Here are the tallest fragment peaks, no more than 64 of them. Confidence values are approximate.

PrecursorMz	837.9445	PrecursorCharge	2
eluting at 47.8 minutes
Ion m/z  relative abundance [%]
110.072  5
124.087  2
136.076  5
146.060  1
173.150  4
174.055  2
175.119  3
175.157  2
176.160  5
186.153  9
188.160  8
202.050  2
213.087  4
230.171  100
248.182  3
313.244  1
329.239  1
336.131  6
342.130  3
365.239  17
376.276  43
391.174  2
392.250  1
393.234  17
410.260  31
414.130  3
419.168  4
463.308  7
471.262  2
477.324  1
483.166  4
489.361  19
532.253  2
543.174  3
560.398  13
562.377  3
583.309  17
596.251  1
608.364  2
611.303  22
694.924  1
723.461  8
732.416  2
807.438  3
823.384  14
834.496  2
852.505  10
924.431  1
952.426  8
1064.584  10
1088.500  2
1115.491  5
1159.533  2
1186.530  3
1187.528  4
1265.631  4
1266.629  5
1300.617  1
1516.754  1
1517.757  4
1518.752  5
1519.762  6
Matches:
  (tmt)-YW(diox)PDEYALK(tmt) (confidence 90%)
Formula: C74[13C]8H117N13[15N]2O22 | Calculated monoisotopic mass: 1673.8707 Da | Mass error: +2.3 ppm | Matched intensity: 69% | Backbone bonds with an ion: 7 of 8 | Measured neutral mass: 1673.874 Da | Order not fixed by the main ion series: P3-D4
Labelled peaks:
imm(Y)	136.076
int. PD	213.087
intact tag	230.171
int. PDE	342.130
a1	365.239
y1	376.276
b1	393.234
y2	489.361
y3	560.398
a2	583.309
b2	611.303
y4	723.461
b4	823.384
y5-H2O	834.496
y5	852.505
a5	924.431
b5	952.426
y7	1064.584
b6	1115.491
b7	1186.530
b7 13C	1187.528
y8-NH3	1265.631
y8-NH3 13C	1266.629

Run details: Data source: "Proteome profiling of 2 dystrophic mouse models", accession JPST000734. Source organism: Mus musculus. Experimental condition: strain: C57BL/6 background; material: tibialis anterior muscle; health: mixed: healthy and Duchenne muscular dystrophy models; time: 16 weeks of age; multiplexed genotypes: wild type, mdx, mdx52 (3 mice each); fraction: IEF fraction 41. The digest was prepared with trypsin. How were the spectra acquired? On Q Exactive, using HCD.